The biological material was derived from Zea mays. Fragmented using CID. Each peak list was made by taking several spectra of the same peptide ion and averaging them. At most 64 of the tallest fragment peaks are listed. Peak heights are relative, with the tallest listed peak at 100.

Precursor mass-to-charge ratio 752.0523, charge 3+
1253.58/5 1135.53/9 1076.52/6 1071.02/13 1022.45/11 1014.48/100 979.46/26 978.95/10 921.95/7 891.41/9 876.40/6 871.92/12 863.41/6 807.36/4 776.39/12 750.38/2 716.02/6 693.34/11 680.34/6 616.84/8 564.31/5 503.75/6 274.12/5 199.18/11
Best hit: LLADVEDLHLLMDPDEFLR (very strong, 99%)
Modified residues: none; Matched intensity: 75%; Backbone bonds with an ion: 11 of 18; Residues the ladder does not order: D4-V5, E6-L8, P14-D15, E16-R19
Ion assignments: 564.31 [y4]; 776.39 [y6]; 891.41 [y7]; 1022.45 [y8]; 1135.53 [y9]; 693.34 [y11^2+]; 871.92 [y14^2+]; 978.95 [y16^2+]; 1014.48 [y17^2+]; 1071.02 [y18^2+]; 503.75 [b9^2+]; 616.84 [b11^2+]; 863.41 [y14-17^2+]; 199.18 [a2]